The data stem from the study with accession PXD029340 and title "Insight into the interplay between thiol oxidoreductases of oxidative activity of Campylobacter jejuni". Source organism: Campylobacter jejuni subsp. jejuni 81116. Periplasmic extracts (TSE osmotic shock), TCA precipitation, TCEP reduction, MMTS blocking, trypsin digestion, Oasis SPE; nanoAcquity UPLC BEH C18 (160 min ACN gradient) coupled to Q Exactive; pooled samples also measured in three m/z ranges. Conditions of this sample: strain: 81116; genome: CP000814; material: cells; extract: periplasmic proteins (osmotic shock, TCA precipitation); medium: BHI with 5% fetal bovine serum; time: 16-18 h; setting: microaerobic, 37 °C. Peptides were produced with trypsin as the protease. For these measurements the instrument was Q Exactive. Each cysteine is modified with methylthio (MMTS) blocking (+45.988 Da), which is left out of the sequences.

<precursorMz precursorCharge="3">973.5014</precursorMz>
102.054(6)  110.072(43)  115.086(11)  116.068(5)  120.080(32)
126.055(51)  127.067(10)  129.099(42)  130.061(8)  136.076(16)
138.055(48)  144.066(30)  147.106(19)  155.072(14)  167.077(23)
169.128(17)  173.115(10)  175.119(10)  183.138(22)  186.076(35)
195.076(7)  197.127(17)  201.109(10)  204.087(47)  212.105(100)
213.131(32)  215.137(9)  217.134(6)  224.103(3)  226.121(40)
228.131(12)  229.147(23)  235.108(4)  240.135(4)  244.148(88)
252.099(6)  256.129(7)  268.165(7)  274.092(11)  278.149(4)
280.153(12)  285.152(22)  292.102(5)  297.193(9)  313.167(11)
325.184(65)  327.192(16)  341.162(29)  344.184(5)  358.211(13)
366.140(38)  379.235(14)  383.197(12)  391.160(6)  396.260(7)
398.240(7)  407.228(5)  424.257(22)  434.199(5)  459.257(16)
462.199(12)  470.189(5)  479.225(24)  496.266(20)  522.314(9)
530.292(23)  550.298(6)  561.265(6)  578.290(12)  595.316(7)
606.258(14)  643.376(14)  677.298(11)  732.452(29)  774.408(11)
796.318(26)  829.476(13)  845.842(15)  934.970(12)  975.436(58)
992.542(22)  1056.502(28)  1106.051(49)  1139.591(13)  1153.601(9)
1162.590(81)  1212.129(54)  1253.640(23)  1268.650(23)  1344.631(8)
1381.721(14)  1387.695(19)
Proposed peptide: GNPNLVIVNEGDDSLKNFYSVIATNPK 0.99
Mass error: +0.1 ppm | Bonds covered: 15 of 26 | Order not fixed by the main ion series: G1-N4, N9-E10, G11-L15, S20-V21, N25-K27
Fragment matches: 358.211 is y3, 459.257 is y4, 530.292 is y5, 643.376 is y6, 829.476 is y8, 992.542 is y9, 1139.591 is y10, 1253.640 is y11, 1381.721 is y12, 934.970 is y17²⁺, 1056.502 is y19²⁺, 1106.051 is y20²⁺, 1162.590 is y21²⁺, 1212.129 is y22²⁺, 1268.650 is y23²⁺, 595.316 is b6, 1153.601 is y21-H2O²⁺, 252.099 is b3-NH3, 366.140 is b4-NH3, 479.225 is b5-NH3, 578.290 is b6-NH3, 325.184 is internal PNL, 424.257 is internal PNLV, 102.054 is imm. E, 120.080 is imm. F, 136.076 is imm. Y